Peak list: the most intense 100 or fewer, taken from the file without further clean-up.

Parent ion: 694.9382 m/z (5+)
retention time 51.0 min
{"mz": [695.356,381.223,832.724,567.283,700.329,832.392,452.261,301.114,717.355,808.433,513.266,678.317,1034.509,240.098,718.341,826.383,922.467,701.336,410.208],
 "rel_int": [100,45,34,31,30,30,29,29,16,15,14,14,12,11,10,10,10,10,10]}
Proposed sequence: VLNDAFGIEQGLM(+15.99)TTVHAYTQDQNLQDAPHK
How sure: uncertain, 60%
Not ruled out: none of these (uncertain, 40%)
Observed mass: 3469.655 Da
Marked peaks: 301.114 [internal-NDA], 381.223 [y3], 452.261 [y4], 513.266 [b5], 567.283 [y5], 678.317 [y6-NH3], 700.329 [b7-NH3], 701.336 [b7-NH3 13C], 717.355 [b7], 808.433 [y7], 922.467 [y8]

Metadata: Derived from Amycolatopsis mediterranei S699. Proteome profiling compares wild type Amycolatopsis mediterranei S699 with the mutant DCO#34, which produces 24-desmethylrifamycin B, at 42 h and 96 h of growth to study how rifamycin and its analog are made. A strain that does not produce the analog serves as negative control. The sample: material: cells. Proteolysis was carried out with trypsin. Measured on Q Exactive.